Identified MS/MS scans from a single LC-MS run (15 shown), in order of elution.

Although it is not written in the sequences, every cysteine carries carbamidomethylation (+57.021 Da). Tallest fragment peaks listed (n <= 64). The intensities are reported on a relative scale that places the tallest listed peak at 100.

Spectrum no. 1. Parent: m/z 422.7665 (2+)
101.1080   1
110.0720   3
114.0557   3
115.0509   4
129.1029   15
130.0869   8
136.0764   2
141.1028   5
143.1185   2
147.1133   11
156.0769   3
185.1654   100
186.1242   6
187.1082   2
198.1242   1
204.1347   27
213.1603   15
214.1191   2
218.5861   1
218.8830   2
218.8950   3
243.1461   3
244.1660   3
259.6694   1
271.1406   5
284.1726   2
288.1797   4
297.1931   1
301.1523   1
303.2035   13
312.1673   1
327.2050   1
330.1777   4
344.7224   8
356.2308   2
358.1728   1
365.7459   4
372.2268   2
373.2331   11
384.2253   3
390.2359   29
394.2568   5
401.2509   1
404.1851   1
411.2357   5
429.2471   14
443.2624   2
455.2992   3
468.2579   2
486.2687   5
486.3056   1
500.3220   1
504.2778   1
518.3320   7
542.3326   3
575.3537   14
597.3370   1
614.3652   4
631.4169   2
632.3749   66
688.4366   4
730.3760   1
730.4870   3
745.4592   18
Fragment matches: y1 +K at 147.1133 | y2 +G at 204.1347 | y3 +V at 303.2035 | y4 +S at 390.2359 | y5 +K[+114.0429] at 632.3749 | y6 +I at 745.4592 | y6^2+ at 373.2331 | b2 +VI at 213.1603 | b3 +K[+114.0429] at 455.2992 | b4 +S at 542.3326 | y1-H2O at 129.1029 | y1-NH3 at 130.0869 | y2-H2O at 186.1242 | y2-NH3 at 187.1082 | y4-H2O at 372.2268 | y5-H2O at 614.3652 | a2 at 185.1654 | internal K[+114.0429]S-H2O at 312.1673 | internal K[+114.0429]S at 330.1777 | internal IK[+114.0429] at 356.2308 | internal K[+114.0429]SV-H2O at 411.2357 | internal K[+114.0429]SV at 429.2471 | internal IK[+114.0429]S at 443.2624 | internal K[+114.0429]SVG at 486.2687 | immonium K at 101.1080
Sequences that fit: {"VIK[+114.0429]SVGK": 0.99}
Modified residues: a diglycine remnant of ubiquitin on K3
Matched intensity: 77%
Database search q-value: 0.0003

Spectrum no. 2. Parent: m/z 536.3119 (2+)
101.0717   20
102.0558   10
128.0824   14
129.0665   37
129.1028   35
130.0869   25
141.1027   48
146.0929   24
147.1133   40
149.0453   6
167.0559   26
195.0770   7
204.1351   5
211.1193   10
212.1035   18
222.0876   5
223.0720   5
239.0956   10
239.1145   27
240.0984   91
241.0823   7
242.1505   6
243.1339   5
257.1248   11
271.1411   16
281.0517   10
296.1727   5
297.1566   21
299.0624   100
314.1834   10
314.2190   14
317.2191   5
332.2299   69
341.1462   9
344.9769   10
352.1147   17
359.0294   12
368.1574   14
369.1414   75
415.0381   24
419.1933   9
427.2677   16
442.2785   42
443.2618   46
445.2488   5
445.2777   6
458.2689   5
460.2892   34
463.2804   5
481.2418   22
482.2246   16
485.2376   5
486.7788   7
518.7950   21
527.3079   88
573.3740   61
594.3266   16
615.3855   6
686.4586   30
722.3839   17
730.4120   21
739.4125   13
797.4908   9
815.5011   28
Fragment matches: y1 +K at 147.1133 | y3 +AV at 317.2191 | y4 +Q at 445.2777 | y6 +AV at 615.3855 | y7 +D at 730.4120 | y8^2+ +K[+114.0429] at 486.7788 | y1-H2O at 129.1028 | y1-NH3 at 130.0869 | y4-H2O at 427.2677 | a2 at 314.2190 | precursor-H2O^2+ at 527.3079 | immonium Q at 101.0717
Sequences that fit: {"VK[+114.0429]DAVQAVK": 0.90}
Modified residues: a diglycine remnant of ubiquitin on K2
Matched intensity: 20%
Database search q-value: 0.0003

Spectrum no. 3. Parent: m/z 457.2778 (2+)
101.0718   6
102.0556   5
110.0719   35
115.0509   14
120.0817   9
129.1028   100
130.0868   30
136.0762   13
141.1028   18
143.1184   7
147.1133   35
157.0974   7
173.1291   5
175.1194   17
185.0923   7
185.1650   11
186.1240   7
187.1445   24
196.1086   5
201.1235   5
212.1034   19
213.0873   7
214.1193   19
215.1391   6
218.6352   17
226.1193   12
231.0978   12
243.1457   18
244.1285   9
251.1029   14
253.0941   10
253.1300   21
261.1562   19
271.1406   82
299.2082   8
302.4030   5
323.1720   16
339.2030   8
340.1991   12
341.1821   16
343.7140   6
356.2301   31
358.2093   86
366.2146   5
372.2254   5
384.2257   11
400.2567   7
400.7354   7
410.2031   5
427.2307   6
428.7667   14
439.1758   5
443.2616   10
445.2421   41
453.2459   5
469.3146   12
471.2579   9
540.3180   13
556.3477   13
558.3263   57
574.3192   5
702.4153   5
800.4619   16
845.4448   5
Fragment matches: y1 +K at 147.1133 | y2 +N at 261.1562 | y3 +P at 358.2093 | y4 +S at 445.2421 | y5 +L at 558.3263 | y6 +K[+114.0429] at 800.4619 | y6^2+ at 400.7354 | b2 +LK[+114.0429] at 356.2301 | b3 +L at 469.3146 | b4 +S at 556.3477 | b6^2+ +PN at 384.2257 | y1-H2O at 129.1028 | y1-NH3 at 130.0868 | y2-H2O at 243.1457 | y2-NH3 at 244.1285 | y3-H2O at 340.1991 | y3-NH3 at 341.1821 | y4-H2O at 427.2307 | y4-H2O^2+ at 214.1193 | y5-H2O at 540.3180 | b2-NH3 at 339.2030 | internal SP-CO at 157.0974 | internal LS-CO at 173.1291 | internal SP at 185.0923 | internal LS at 201.1235 | internal PN at 212.1034 | internal K[+114.0429]LS at 443.2616
Sequences that fit: {"LK[+114.0429]LSPNK": 0.99}
Modified residues: a diglycine remnant of ubiquitin on K2
Matched intensity: 57%
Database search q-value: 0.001

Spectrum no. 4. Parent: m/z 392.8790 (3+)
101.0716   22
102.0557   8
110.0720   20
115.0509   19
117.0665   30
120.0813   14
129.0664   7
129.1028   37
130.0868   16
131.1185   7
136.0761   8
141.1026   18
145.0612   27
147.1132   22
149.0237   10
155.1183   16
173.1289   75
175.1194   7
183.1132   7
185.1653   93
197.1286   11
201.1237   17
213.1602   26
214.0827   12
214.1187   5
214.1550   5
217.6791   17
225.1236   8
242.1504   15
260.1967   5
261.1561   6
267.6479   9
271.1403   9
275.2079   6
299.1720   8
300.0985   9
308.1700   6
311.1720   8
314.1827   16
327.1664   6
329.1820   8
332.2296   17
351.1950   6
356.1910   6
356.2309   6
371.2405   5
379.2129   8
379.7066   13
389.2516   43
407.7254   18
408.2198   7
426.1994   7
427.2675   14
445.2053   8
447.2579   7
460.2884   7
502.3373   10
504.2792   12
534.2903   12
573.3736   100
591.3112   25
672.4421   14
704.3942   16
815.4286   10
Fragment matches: y1 +K at 147.1132 | y2 +K[+114.0429] at 389.2516 | y3 +D at 504.2792 | y4 +S at 591.3112 | y5 +L at 704.3942 | b2 +GS at 145.0612 | y1-H2O at 129.1028 | y1-NH3 at 130.0868 | y2-H2O at 371.2405 | y6-NH3 at 815.4286 | y6-H2O^2+ at 407.7254 | y6-NH3^2+ at 408.2198 | b3-H2O at 214.0827 | b4-H2O at 327.1664 | a2 at 117.0665 | internal SIQ-H2O at 311.1720 | internal SIQ at 329.1820 | internal SDK[+114.0429] at 445.2053 | immonium Q at 101.0716
Sequences that fit: {"GSSIQLSDK[+114.0429]K": 0.99}
Modified residues: a diglycine remnant of ubiquitin on K9
Matched intensity: 32%
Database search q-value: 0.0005

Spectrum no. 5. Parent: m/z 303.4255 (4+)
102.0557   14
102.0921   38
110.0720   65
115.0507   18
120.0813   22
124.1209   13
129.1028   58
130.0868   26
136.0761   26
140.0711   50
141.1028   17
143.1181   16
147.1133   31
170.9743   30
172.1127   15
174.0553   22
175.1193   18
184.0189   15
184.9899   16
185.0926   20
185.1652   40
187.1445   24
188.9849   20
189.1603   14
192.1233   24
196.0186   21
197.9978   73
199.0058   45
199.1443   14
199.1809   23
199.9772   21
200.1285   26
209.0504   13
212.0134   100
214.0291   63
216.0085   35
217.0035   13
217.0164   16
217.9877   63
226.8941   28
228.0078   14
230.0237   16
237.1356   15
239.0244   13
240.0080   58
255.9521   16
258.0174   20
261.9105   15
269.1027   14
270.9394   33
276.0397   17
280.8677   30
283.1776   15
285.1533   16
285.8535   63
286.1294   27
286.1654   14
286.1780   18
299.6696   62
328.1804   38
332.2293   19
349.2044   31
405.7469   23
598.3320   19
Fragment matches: y1 +K at 147.1133 | y4^2+ +HEK[+114.0429] at 328.1804 | y1-H2O at 129.1028 | y1-NH3 at 130.0868 | a1 at 102.0557 | immonium H at 110.0720
Sequences that fit: {"ETLLVHEK[+114.0429]K": 0.85}
Modified residues: a diglycine remnant of ubiquitin on K8
Matched intensity: 13%
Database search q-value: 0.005

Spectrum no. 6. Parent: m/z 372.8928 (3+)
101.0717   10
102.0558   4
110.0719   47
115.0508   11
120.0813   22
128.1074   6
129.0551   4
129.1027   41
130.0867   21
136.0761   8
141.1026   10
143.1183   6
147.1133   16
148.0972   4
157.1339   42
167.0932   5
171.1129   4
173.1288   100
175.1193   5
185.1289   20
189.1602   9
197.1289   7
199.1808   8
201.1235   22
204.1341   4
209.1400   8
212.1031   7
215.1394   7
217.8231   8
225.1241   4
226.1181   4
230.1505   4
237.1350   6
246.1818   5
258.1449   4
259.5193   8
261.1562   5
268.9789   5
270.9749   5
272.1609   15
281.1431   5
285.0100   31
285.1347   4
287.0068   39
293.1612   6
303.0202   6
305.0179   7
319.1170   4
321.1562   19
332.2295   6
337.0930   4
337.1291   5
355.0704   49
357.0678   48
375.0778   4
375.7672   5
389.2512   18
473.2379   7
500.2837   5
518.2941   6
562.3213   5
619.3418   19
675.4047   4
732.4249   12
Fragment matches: y1 +K at 147.1133 | y2 +K[+114.0429] at 389.2512 | y3 +E at 518.2941 | y4 +T at 619.3418 | y5 +L at 732.4249 | b2 +TV at 201.1235 | b3 +A at 272.1609 | y1-H2O at 129.1027 | y1-NH3 at 130.0867 | y3-H2O at 500.2837 | a2 at 173.1288 | internal TEK[+114.0429] at 473.2379 | immonium E at 102.0558
Sequences that fit: {"TVALLTEK[+114.0429]K": 0.99}
Modified residues: a diglycine remnant of ubiquitin on K8
Matched intensity: 34%
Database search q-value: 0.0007

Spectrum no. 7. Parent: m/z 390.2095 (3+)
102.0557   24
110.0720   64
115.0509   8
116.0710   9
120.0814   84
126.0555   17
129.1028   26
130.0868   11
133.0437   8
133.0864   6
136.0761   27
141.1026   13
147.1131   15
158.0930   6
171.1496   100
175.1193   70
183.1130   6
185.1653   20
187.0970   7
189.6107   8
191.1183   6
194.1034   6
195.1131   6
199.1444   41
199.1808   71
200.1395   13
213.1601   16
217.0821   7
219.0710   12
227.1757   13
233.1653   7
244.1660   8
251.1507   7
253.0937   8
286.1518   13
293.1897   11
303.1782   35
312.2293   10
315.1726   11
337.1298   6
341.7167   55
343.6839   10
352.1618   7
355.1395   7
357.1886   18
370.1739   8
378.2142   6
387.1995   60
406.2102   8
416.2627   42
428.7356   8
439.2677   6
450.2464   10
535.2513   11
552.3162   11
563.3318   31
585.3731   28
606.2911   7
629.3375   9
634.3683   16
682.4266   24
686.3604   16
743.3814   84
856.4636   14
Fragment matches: y1 +R at 175.1193 | y2 +Q at 303.1782 | y3 +L at 416.2627 | y4 +F at 563.3318 | y5 +A at 634.3683 | b2 +K[+114.0429]Y at 406.2102 | b3 +E at 535.2513 | b4 +A at 606.2911 | y1-NH3 at 158.0930 | y2-NH3 at 286.1518 | a2 at 378.2142 | immonium E at 102.0557 | immonium F at 120.0814 | immonium Y at 136.0761
Sequences that fit: {"K[+114.0429]YEAFLQR": 0.99}
Modified residues: a diglycine remnant of ubiquitin on K1
Matched intensity: 29%
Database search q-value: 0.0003

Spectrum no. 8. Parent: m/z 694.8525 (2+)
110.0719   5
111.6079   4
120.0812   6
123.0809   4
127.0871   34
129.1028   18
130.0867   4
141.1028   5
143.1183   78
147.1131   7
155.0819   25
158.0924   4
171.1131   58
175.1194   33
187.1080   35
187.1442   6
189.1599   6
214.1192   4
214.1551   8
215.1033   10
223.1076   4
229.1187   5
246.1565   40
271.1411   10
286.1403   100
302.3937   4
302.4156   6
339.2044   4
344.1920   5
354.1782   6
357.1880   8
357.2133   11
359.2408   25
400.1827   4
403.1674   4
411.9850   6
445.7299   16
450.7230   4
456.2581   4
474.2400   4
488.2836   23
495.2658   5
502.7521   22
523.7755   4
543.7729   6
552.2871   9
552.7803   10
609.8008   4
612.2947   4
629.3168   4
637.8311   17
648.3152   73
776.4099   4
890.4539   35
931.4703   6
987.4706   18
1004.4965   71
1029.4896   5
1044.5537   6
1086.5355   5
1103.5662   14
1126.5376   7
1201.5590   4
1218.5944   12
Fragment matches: y1 +R at 175.1194 | y2 +A at 246.1565 | y3 +I at 359.2408 | y4 +E at 488.2836 | y5 +C at 648.3152 | y6 +K[+114.0429] at 890.4539 | y6^2+ at 445.7299 | y7 +N at 1004.4965 | y7^2+ at 502.7521 | y8 +V at 1103.5662 | y8^2+ at 552.2871 | y9 +D at 1218.5944 | y9^2+ at 609.8008 | b2 +GL at 171.1131 | b3 +D at 286.1403 | y1-NH3 at 158.0924 | y7-NH3 at 987.4706 | y8-NH3 at 1086.5355 | y8-NH3^2+ at 543.7729 | y9-NH3 at 1201.5590 | a2 at 143.1183 | internal DV-CO at 187.1080 | internal VN at 214.1192 | internal DV at 215.1033 | internal LD at 229.1187 | internal NK[+114.0429] at 357.1880 | internal CEI at 403.1674 | internal VNK[+114.0429] at 456.2581
Sequences that fit: {"GLDVNK[+114.0429]CEIAR": 0.99}
Modified residues: a diglycine remnant of ubiquitin on K6
Matched intensity: 73%
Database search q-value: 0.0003

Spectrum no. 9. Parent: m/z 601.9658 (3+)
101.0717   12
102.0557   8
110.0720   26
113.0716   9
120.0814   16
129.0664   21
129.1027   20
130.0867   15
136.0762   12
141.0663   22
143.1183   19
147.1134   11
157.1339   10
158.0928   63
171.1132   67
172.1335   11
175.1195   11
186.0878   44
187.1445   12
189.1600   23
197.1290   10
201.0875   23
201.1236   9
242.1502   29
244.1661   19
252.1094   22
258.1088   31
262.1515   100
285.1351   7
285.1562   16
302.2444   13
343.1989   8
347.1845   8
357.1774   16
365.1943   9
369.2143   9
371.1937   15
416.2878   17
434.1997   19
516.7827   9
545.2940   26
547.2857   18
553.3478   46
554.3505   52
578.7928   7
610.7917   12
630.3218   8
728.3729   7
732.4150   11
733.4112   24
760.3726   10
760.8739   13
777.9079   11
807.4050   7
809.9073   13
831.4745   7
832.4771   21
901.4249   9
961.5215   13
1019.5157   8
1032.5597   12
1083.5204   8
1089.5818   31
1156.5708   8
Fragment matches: y1 +R at 175.1195 | y2 +S at 262.1515 | y4 +GD at 434.1997 | y5 +I at 547.2857 | y7 +LM[+15.9949] at 807.4050 | y9 +FE at 1083.5204 | y10^2+ +H at 610.7917 | y12^2+ +GK[+114.0429] at 760.3726 | y13^2+ +V at 809.9073 | b2 +NA at 186.0878 | b3 +V at 285.1562 | y6-CH4SO at 630.3218 | y9-CH4SO at 1019.5157 | y10-CH4SO at 1156.5708 | y10-CH4SO^2+ at 578.7928 | y12-CH4SO^2+ at 728.3729 | y13-CH4SO^2+ at 777.9079 | a2 at 158.0928 | immonium E at 102.0557 | immonium H at 110.0720 | immonium F at 120.0814 | y12^2+ isotope at 760.8739
Sequences that fit: {"NAVGK[+114.0429]HFELM[+15.9949]IGDSR": 0.99}
Modified residues: a diglycine remnant of ubiquitin on K5 and oxidation on M10
Matched intensity: 36%
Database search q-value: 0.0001

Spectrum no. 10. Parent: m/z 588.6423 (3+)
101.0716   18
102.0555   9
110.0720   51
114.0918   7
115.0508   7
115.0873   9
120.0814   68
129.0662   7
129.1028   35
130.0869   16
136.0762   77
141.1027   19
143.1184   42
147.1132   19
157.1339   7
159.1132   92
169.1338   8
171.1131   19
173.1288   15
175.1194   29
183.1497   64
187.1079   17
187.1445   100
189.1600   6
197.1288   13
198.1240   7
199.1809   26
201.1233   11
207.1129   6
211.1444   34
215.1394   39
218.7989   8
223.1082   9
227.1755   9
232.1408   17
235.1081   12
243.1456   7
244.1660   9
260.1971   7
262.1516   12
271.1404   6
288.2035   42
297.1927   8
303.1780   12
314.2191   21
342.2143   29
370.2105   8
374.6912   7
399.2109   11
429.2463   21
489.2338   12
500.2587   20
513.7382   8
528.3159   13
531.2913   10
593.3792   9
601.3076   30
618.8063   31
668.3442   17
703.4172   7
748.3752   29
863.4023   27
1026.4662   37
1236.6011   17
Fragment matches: y1 +R at 175.1194 | y2 +S at 262.1516 | y3 +H at 399.2109 | y4 +T at 500.2587 | y5 +T at 601.3076 | y6 +F at 748.3752 | y6^2+ at 374.6912 | y7 +D at 863.4023 | y8 +Y at 1026.4662 | y8^2+ at 513.7382 | y10 +PI at 1236.6011 | y10^2+ at 618.8063 | y11^2+ +V at 668.3442 | b2 +SV at 187.1079 | b3 +K[+114.0429] at 429.2463 | b4 +V at 528.3159 | a2 at 159.1132 | internal VP-CO at 169.1338 | internal PI-CO at 183.1497 | internal VP at 197.1288 | internal PI at 211.1444 | internal VK[+114.0429]-CO at 314.2191 | internal VK[+114.0429] at 342.2143 | internal PIYD at 489.2338 | immonium H at 110.0720 | immonium F at 120.0814 | immonium Y at 136.0762
Sequences that fit: {"SVK[+114.0429]VPIYDFTTHSR": 0.99}
Modified residues: a diglycine remnant of ubiquitin on K3
Matched intensity: 57%
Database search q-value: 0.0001

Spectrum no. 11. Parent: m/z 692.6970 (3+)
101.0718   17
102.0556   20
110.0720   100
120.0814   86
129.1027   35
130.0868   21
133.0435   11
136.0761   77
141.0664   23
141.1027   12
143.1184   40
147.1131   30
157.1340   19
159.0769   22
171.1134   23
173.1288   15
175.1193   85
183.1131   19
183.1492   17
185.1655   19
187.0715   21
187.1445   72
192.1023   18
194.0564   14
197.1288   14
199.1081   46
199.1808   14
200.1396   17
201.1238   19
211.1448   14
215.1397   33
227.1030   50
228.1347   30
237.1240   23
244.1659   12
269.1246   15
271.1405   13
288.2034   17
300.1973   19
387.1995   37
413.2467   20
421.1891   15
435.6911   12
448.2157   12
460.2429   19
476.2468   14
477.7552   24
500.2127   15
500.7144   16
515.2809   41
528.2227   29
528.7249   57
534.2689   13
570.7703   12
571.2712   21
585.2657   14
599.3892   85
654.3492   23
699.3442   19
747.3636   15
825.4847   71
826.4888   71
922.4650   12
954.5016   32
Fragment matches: y1 +R at 175.1193 | y3 +PD at 387.1995 | y7 at 954.5016 | y7^2+ at 477.7552 | b2 +TP at 199.1081 | b6 at 654.3492 | b9 +PGN at 922.4650 | a2 at 171.1134 | immonium E at 102.0556
Sequences that fit: {"TPLENVPGNLSPIK[+114.0429]DPDR": 0.90}
Modified residues: a diglycine remnant of ubiquitin on K14
Matched intensity: 16%
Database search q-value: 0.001

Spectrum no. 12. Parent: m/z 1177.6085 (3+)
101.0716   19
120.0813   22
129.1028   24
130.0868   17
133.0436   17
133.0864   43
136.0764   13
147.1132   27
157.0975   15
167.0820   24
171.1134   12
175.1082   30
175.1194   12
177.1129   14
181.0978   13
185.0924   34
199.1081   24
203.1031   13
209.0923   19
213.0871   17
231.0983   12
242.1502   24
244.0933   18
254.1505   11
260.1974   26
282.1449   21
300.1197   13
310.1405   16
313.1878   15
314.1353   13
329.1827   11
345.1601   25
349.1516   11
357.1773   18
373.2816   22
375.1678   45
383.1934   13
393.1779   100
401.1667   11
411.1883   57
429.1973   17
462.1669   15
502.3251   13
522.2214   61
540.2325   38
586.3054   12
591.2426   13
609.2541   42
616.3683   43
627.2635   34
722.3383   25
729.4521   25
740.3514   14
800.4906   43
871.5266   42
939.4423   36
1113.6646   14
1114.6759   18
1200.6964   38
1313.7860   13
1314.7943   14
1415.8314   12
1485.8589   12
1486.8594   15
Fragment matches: y1 +K at 147.1132 | y2 +L at 260.1974 | y3 +L at 373.2816 | y4 +E at 502.3251 | y5 +N at 616.3683 | y6 +L at 729.4521 | y7 +A at 800.4906 | y8 +A at 871.5266 | y9 +K[+114.0429] at 1113.6646 | y10 +S at 1200.6964 | y11 +L at 1313.7860 | y13 +AT at 1485.8589 | b4 at 429.1973 | y1-H2O at 129.1028 | y1-NH3 at 130.0868 | b2-H2O at 209.0923 | b3-H2O at 310.1405 | b4-H2O at 411.1883 | b5-H2O at 540.2325 | b6-H2O at 627.2635 | b7-H2O at 740.3514 | b9-H2O at 939.4423 | a2 at 199.1081 | internal ALG at 242.1502 | internal LQA at 313.1878 | internal SLQ at 329.1827 | internal ALC at 345.1601 | internal LNE at 357.1773 | internal AM[+15.9949]QD at 462.1669 | immonium Q at 101.0716 | immonium C(cam) at 133.0436 | y9 isotope at 1114.6759 | y11 isotope at 1314.7943 | y13 isotope at 1486.8594
Sequences that fit: {"EPTTESLQALCALGLAM[+15.9949]QDATLSK[+114.0429]AALNELLK": 0.90}
Modified residues: oxidation on M17 and a diglycine remnant of ubiquitin on K24
Matched intensity: 54%
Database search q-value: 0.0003

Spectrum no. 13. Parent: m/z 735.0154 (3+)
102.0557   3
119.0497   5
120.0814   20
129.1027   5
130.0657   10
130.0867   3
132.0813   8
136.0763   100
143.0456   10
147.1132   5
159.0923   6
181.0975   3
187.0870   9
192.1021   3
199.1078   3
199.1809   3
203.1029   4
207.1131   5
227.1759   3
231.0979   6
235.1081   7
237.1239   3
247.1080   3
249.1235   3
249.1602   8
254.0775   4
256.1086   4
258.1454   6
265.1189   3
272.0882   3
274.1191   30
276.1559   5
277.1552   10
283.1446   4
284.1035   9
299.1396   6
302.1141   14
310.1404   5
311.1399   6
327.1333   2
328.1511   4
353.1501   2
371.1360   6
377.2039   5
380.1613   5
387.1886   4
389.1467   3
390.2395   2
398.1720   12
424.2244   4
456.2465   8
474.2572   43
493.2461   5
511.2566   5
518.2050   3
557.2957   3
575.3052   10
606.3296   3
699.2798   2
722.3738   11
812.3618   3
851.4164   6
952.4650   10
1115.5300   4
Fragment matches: y1 +K at 147.1132 | y2 +E at 276.1559 | y3 +T at 377.2039 | y4 +P at 474.2572 | y5 +T at 575.3052 | y6 +F at 722.3738 | y7 +E at 851.4164 | y8 +T at 952.4650 | y9 +Y at 1115.5300 | b2 +DW at 302.1141 | b3 +S at 389.1467 | b5 +FY at 699.2798 | b6 +L at 812.3618 | y1-H2O at 129.1027 | y1-NH3 at 130.0867 | y2-H2O at 258.1454 | y4-H2O at 456.2465 | y5-H2O at 557.2957 | b2-H2O at 284.1035 | b3-H2O at 371.1360 | b4-H2O at 518.2050 | a2 at 274.1191 | internal TP-H2O at 181.0975 | internal TP at 199.1078 | internal LL-CO at 199.1809 | internal TE-CO at 203.1029 | internal SF-CO at 207.1131 | internal LL at 227.1759 | internal TE at 231.0979 | internal SF at 235.1081 | internal YT-CO at 237.1239 | internal YT-H2O at 247.1080 | internal FT at 249.1235 | internal YL-CO at 249.1602 | internal YT at 265.1189 | internal YL at 277.1552 | internal FY-CO at 283.1446 | internal YY-CO at 299.1396 | internal PTE-H2O at 310.1404 | internal FY at 311.1399 | internal YY at 327.1333 | internal PTE at 328.1511 | internal SFY-H2O at 380.1613 | internal YLL at 390.2395 | internal SFY at 398.1720 | internal FYL at 424.2244 | internal SFYL at 511.2566 | immonium E at 102.0557 | immonium F at 120.0814 | immonium Y at 136.0763 | immonium W at 159.0923
Sequences that fit: {"DWSFYLLYYTEFTPTEK": 0.99}
Modified residues: none
Matched intensity: 87%
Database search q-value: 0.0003

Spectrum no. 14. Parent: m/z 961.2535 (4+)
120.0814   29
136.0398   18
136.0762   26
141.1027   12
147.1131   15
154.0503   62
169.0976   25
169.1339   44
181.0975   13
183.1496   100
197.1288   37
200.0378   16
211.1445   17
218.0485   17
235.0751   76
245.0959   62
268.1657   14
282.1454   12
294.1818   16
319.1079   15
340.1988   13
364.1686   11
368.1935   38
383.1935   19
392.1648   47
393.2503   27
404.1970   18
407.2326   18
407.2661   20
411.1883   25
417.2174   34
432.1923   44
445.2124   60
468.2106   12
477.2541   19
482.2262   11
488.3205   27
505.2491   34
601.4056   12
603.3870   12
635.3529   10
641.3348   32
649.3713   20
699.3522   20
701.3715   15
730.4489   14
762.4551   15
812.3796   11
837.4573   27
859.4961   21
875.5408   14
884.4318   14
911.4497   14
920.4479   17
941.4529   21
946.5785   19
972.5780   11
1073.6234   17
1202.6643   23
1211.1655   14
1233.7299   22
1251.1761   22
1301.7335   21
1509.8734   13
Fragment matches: y1 +K at 147.1131 | y3 +M[+15.9949]L at 407.2326 | y4 +K[+114.0429] at 649.3713 | y5 +L at 762.4551 | y6 +L at 875.5408 | y7 +A at 946.5785 | y10 +SSL at 1233.7299 | y12 +YI at 1509.8734 | b5 at 432.1923 | b8 +PGL at 699.3522 | b10 +GQ at 884.4318 | b11 +G at 941.4529 | b5-CH4SO at 368.1935 | b8-CH4SO at 635.3529 | a5 at 404.1970 | immonium Y at 136.0762
Sequences that fit: {"LGGGM[+15.9949]PGLGQGPPTDAPAVDTAEQVYISSLALLK[+114.0429]M[+15.9949]LK": 0.90}
Modified residues: oxidation on M5, a diglycine remnant of ubiquitin on K34 and oxidation on M35
Matched intensity: 21%
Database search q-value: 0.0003

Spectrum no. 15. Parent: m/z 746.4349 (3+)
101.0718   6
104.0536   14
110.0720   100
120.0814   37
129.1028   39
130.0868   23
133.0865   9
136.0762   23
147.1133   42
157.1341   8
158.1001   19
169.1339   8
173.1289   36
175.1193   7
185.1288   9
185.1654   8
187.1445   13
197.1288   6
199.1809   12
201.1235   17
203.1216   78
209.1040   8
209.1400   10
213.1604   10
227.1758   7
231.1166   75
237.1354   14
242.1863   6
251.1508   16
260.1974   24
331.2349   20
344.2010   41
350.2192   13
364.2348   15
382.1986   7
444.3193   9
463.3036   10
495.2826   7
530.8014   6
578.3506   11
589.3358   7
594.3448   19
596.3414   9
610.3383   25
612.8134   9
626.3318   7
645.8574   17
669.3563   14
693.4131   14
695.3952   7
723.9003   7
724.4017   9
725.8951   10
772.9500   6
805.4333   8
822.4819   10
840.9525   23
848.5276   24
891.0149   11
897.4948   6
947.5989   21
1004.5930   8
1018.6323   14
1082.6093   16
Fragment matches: y1 +K at 147.1133 | y2 +L at 260.1974 | y3 +A at 331.2349 | y4 +L at 444.3193 | y8 at 848.5276 | y9 +V at 947.5989 | y10 +A at 1018.6323 | y11^2+ +H at 578.3506 | y14^2+ +LFE at 772.9500 | y15^2+ +V at 822.4819 | y16^2+ +H at 891.0149 | b2 +MV at 231.1166 | b3 +L at 344.2010 | b5 +LH at 594.3448 | b6 +V at 693.4131 | b9 +LFE at 1082.6093 | b10^2+ +H at 610.3383 | b11^2+ +A at 645.8574 | b12^2+ +V at 695.3952 | b13^2+ +G at 723.9003 | b14^2+ +Y at 805.4333 | b15^2+ +A at 840.9525 | b16^2+ +L at 897.4948 | y1-H2O at 129.1028 | y1-NH3 at 130.0868 | y2-H2O at 242.1863 | a2 at 203.1216 | internal AL-CO at 157.1341 | internal AL at 185.1288 | internal VL-CO at 185.1654 | internal LL-CO at 199.1809 | internal HA at 209.1040 | internal HV-CO at 209.1400 | internal VL at 213.1604 | internal LL at 227.1758 | internal HV at 237.1354 | internal LH at 251.1508 | internal LHV at 350.2192 | internal LLH at 364.2348 | internal VLLH at 463.3036 | immonium M at 104.0536 | immonium H at 110.0720 | immonium F at 120.0814 | immonium Y at 136.0762 | b13^2+ isotope at 724.4017
Sequences that fit: {"MVLLHVLFEHAVGYALLALK": 0.99}
Modified residues: none
Matched intensity: 82%
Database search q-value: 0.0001

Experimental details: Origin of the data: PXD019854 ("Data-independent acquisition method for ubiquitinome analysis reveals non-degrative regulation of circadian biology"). The biological source of the sample is Homo sapiens. Lysis in SDC buffer, reduction/alkylation, trypsin/LysC digestion; basic reversed-phase fractionation into 96 fractions concatenated into pools; K-ε-GG antibody diGly enrichment; nanoLC (50 cm C18) on Q Exactive HF-X, DDA Top12 HCD for library. The sample: strain: U2OS; material: cells; treatment: MG132 (proteasome inhibitor); dose: 10 µM; time: 4 h; medium: DMEM with 10% fetal bovine serum; extract: diGly (K-ε-GG) antibody enrichment; fraction: pool P2. Digestion protease: trypsin. How were the ions fragmented? By HCD.